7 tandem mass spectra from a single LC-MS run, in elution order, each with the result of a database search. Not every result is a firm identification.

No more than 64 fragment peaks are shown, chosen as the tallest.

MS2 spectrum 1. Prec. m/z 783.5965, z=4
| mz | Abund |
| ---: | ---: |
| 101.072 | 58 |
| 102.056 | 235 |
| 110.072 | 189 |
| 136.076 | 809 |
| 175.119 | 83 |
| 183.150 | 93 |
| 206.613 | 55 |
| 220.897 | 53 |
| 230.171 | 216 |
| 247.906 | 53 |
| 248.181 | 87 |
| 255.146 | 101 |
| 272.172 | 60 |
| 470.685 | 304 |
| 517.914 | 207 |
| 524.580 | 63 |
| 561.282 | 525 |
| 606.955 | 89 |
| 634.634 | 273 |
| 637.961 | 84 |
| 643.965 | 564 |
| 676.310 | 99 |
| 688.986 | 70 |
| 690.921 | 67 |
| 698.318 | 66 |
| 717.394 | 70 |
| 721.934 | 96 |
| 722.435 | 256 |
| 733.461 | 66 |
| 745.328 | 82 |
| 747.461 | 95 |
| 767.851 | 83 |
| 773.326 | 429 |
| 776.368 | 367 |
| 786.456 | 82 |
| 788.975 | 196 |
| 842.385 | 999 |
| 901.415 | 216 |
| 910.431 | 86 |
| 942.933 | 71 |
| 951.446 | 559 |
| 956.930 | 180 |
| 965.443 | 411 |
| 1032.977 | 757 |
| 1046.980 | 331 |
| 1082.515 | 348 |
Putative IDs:
- (tmt)-RYEQSEEREDYSQYVPS(ph)DGTMPR 0.90
Protein match: Regulating synaptic membrane exocytosis protein 2 (Rims2, Q9EQZ7)
Protein's organism: Mus musculus
Fragment ions: 101.072 (imm Q), 102.056 (imm E), 136.076 (imm Y), 175.119 (y1), 230.171 (tag ion), 255.146 (y2-NH3), 272.172 (y2), 470.685 (y8++), 517.914 (b10+++), 561.282 (y5), 643.965 (b13+++), 676.310 (y6), 698.318 (b14+++), 745.328 (y7-H3PO4), 767.851 (b10-NH3++), 776.368 (b10++), 842.385 (y8-H3PO4), 901.415 (b12++), 956.930 (b13-NH3++), 965.443 (b13++), 1046.980 (b14++)

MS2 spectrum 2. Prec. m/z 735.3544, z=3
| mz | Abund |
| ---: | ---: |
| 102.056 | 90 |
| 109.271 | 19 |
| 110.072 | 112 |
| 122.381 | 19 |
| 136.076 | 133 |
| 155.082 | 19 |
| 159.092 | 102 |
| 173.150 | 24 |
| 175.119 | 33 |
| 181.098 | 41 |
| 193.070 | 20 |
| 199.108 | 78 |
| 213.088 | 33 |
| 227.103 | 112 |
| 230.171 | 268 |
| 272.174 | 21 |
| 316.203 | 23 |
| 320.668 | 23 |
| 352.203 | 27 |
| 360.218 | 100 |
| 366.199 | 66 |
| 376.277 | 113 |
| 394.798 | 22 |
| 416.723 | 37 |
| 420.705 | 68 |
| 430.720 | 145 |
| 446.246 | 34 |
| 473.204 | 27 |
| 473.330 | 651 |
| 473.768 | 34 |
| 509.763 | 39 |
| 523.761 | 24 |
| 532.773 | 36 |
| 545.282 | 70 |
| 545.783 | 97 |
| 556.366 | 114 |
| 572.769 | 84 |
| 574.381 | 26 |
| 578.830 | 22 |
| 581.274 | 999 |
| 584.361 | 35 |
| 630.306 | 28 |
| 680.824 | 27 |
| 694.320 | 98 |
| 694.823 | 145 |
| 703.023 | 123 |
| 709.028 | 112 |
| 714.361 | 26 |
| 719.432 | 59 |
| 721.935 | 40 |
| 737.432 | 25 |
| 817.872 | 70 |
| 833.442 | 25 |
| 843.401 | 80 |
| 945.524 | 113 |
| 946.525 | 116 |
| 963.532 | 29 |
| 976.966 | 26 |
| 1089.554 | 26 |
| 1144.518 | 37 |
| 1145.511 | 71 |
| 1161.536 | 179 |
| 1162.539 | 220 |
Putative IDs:
- (tmt)-SREEEWDPEYT(ph)PK(tmt) 0.99
Protein match: Thyroid hormone receptor-associated protein 3 (Thrap3, Q569Z6)
Protein's organism: Mus musculus
Fragment ions: 102.056 (imm E), 136.076 (imm Y), 159.092 (imm W), 199.108 (int PE-CO), 213.088 (int DP), 227.103 (int PE), 230.171 (tag ion), 360.218 (y4-H3PO4++), 366.199 (b4++), 376.277 (y1), 430.720 (b5++), 473.330 (y2), 523.761 (b6++), 556.366 (y3-H3PO4), 581.274 (b7++), 694.320 (b9++), 694.823 (b9++ 13C), 714.361 (b4-NH3), 719.432 (y4-H3PO4), 843.401 (b5-NH3), 945.524 (y6-H3PO4), 946.525 (y6-H3PO4 13C), 1144.518 (b7-NH3), 1161.536 (b7), 1162.539 (b7 13C)

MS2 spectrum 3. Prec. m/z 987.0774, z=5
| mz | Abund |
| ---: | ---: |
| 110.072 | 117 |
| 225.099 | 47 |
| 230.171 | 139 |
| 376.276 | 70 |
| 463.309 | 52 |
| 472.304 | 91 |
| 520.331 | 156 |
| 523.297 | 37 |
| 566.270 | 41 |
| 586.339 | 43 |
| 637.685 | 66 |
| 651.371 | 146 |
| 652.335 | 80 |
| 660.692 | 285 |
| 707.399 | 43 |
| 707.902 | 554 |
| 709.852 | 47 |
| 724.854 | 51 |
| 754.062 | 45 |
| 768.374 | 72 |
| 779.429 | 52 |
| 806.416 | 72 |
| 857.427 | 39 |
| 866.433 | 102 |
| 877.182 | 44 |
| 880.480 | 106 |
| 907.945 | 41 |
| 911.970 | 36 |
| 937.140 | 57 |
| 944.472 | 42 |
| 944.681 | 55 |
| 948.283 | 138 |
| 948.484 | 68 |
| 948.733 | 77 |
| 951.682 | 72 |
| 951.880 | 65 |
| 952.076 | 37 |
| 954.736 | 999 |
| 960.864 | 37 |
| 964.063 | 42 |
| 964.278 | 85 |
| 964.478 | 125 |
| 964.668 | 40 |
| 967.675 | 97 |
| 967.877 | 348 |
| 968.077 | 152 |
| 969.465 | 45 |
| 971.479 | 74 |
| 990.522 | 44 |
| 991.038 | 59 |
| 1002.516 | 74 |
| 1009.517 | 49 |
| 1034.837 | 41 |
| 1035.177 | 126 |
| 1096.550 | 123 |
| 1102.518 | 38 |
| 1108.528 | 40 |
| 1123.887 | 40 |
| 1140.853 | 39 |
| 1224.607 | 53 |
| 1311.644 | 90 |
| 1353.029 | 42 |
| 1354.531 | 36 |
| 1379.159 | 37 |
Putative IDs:
- (tmt)-NIEK(tmt)PTGTDPAGRDS(ph)PIQSC(cam)QDLT(ph)PVSHSQSETQMGSK(tmt) 0.70
- (tmt)-NIEK(tmt)PTGTDPAGRDS(ph)PIQS(ph)C(cam)QDLTPVSHSQSETQMGSK(tmt) 0.15
- (tmt)-NIEK(tmt)PTGTDPAGRDSPIQS(ph)C(cam)QDLT(ph)PVSHSQSETQMGSK(tmt) 0.05
Protein match: Netrin receptor DCC (Dcc, P70211)
Protein's organism: Mus musculus
Fragment ions under the best match: 110.072 (imm H), 230.171 (tag ion), 376.276 (y1), 463.309 (y2), 472.304 (b4++), 520.331 (y3), 586.339 (b3), 637.685 (b14+++), 651.371 (y4), 707.902 (b9++), 724.854 (y11++), 768.374 (y12++), 779.429 (y5), 857.427 (y14-H2O++), 866.433 (y14++), 880.480 (y6), 907.945 (y15-H3PO4++), 969.465 (b22+++), 990.522 (b15-H3PO4++), 1009.517 (y7), 1096.550 (y8), 1224.607 (y9), 1311.644 (y10)

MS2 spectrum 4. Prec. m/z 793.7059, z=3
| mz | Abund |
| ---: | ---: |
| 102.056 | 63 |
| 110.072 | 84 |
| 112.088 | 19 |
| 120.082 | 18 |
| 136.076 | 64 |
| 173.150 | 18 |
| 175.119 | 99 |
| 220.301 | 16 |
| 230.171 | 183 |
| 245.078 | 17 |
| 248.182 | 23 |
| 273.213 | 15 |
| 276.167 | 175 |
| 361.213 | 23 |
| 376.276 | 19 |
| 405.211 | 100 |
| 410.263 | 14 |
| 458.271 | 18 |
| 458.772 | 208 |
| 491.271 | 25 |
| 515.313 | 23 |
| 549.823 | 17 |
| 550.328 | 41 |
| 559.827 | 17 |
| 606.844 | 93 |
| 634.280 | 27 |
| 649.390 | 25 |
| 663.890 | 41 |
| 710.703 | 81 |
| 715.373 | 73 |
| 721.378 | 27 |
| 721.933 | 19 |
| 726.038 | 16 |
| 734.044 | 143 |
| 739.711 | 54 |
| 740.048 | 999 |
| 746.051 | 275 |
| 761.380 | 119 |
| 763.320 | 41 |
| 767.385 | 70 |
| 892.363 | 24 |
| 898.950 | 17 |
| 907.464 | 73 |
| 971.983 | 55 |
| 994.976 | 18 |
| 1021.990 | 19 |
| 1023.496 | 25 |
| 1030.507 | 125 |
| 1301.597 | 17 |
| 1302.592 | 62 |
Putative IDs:
- (tmt)-MM(ox)K(tmt)DIS(ph)NLEENDETR 0.75
- (tmt)-M(ox)MK(tmt)DIS(ph)NLEENDETR 0.15
Protein match: Sodium-dependent neutral amino acid transporter SLC6A17 (Slc6a17, Q8BJI1)
Protein's organism: Mus musculus
Fragment ions under the best match: 102.056 (imm E), 112.088 (imm R-NH3), 175.119 (y1), 230.171 (tag ion), 276.167 (y2), 361.213 (b1), 405.211 (y3), 634.280 (y5), 763.320 (y6), 892.363 (y7), 1301.597 (y11-H3PO4)

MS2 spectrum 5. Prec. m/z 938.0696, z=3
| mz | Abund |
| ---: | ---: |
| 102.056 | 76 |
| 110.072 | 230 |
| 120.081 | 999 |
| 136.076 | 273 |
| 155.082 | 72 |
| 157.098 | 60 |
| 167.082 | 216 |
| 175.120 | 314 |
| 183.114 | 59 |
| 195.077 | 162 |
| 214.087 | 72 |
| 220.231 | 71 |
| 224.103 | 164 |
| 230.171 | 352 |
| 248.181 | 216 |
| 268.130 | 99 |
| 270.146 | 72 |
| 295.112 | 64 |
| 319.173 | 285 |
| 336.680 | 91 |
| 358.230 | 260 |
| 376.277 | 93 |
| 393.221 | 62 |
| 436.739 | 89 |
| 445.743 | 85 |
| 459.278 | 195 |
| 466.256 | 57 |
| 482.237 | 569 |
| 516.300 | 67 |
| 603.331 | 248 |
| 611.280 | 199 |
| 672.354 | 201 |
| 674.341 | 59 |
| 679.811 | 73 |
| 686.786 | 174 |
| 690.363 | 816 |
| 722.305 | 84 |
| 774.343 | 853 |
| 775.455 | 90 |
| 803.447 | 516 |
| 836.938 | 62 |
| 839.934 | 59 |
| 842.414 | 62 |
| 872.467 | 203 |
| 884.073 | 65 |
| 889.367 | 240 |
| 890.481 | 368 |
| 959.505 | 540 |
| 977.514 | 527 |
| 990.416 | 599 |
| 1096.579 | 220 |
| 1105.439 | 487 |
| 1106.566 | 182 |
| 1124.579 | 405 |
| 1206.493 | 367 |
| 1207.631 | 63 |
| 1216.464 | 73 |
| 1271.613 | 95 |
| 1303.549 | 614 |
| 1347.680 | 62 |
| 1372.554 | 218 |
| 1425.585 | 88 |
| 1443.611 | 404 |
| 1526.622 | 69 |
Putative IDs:
- (tmt)-QTGSSLSSFM(ox)AS(ph)PTDTDYEYGSR 0.99
Protein match: Transmembrane protein 198 (Tmem198, Q8BG75)
Protein's organism: Mus musculus
Fragment ions: 102.056 (imm E), 120.081 (imm F), 136.076 (imm Y), 175.120 (y1), 230.171 (tag ion), 295.112 (int FM(ox)), 319.173 (y3), 358.230 (b1), 459.278 (b2), 482.237 (y4), 516.300 (b3), 603.331 (b4), 611.280 (y5), 672.354 (b5-H2O), 686.786 (y12-H3PO4++), 690.363 (b5), 722.305 (y13-H3PO4++), 774.343 (y6), 775.455 (a6), 803.447 (b6), 872.467 (b7-H2O), 889.367 (y7), 890.481 (b7), 959.505 (b8-H2O), 977.514 (b8), 990.416 (y8), 1096.579 (a9), 1105.439 (y9), 1106.566 (b9-H2O), 1124.579 (b9), 1206.493 (y10), 1271.613 (b10), 1303.549 (y11), 1443.611 (y13-H3PO4)

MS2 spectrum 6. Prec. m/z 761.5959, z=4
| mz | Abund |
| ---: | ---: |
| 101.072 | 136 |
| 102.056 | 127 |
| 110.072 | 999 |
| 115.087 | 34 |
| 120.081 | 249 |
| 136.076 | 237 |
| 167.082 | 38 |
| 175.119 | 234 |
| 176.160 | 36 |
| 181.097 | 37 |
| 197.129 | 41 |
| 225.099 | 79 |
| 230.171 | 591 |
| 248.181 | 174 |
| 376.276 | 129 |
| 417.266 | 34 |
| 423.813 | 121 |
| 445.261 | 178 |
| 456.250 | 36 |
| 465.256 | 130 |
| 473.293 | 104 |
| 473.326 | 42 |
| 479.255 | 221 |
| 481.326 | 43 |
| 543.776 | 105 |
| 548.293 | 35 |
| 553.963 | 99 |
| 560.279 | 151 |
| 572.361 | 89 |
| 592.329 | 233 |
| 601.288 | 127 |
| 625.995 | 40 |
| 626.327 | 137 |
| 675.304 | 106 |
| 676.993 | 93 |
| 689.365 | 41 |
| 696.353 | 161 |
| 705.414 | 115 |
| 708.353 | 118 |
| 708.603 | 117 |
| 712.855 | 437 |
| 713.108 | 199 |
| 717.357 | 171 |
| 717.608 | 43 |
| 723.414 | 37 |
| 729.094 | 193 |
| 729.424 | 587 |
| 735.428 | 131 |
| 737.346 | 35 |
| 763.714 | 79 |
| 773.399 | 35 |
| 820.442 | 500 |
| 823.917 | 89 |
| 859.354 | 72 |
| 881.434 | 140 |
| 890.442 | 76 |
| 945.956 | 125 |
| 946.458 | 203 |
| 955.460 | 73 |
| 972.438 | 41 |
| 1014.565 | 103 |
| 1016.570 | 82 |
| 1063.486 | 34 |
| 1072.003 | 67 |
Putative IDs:
- (tmt)-SQFLDHEDTK(tmt)FS(ph)LS(ph)DDQQER 0.80
- (tmt)-SQFLDHEDT(ph)K(tmt)FSLS(ph)DDQQER 0.20
Protein match: Ankyrin repeat domain-containing protein 11 (Ankrd11, E9Q4F7)
Protein's organism: Mus musculus
Fragment ions under the best match: 101.072 (imm Q), 102.056 (imm E), 110.072 (imm H), 120.081 (imm F), 175.119 (y1), 230.171 (tag ion), 417.266 (a2), 445.261 (b2), 479.255 (b6++), 543.776 (b7++), 553.963 (b10+++), 560.279 (y4), 592.329 (b3), 601.288 (b8++), 675.304 (y5), 696.353 (b13+++), 705.414 (b4), 820.442 (b5), 859.354 (y7-H3PO4), 972.438 (y8-H3PO4)

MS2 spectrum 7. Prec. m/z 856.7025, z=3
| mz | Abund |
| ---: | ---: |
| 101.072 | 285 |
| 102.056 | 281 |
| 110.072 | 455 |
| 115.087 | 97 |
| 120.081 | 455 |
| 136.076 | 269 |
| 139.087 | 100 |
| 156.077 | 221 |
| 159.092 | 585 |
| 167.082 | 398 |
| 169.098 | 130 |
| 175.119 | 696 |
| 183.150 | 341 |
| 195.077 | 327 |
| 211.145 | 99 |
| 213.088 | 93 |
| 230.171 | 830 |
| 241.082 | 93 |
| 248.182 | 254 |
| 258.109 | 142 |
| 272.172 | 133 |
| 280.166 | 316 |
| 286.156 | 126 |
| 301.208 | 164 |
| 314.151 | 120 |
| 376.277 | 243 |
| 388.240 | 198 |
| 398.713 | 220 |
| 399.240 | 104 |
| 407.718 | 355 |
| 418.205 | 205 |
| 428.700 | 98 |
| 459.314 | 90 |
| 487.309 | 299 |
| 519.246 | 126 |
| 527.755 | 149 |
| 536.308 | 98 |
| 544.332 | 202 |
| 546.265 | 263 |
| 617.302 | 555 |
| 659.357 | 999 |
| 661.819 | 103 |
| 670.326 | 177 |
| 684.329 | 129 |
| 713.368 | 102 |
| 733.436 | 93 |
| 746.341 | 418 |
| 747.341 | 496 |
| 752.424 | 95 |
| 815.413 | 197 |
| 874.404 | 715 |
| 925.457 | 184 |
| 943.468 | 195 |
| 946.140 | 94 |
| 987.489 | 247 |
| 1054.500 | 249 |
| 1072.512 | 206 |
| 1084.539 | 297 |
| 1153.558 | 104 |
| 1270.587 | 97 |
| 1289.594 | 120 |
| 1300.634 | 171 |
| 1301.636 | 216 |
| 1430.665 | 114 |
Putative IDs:
- (tmt)-ASVGDS(ph)SQEFS(ph)PIQEAQQDR 0.60
- (tmt)-ASVGDSS(ph)QEFS(ph)PIQEAQQDR 0.40
Protein match: AP-4 complex accessory subunit RUSC2 (Rusc2, Q80U22)
Protein's organism: Mus musculus
Fragment ions under the best match: 101.072 (imm Q), 102.056 (imm E), 120.081 (imm F), 175.119 (y1), 183.150 (int PI-CO), 211.145 (int PI), 230.171 (tag ion), 258.109 (int QE), 301.208 (b1), 388.240 (b2), 418.205 (y3), 428.700 (y7-H2O++), 459.314 (a3), 487.309 (b3), 544.332 (b4), 546.265 (y4), 617.302 (y5), 659.357 (b5), 746.341 (y6), 815.413 (b7-H3PO4), 874.404 (y7), 943.468 (b8-H3PO4), 987.489 (y8), 1072.512 (b9-H3PO4), 1084.539 (y9), 1153.558 (y10-H3PO4), 1300.634 (y11-H3PO4), 1301.636 (y11-H3PO4 13C)

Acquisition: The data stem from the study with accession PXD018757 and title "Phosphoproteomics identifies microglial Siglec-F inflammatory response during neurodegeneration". The sample was taken from Mus musculus. Proteins were cut into peptides with trypsin. The fragmentation method was HCD.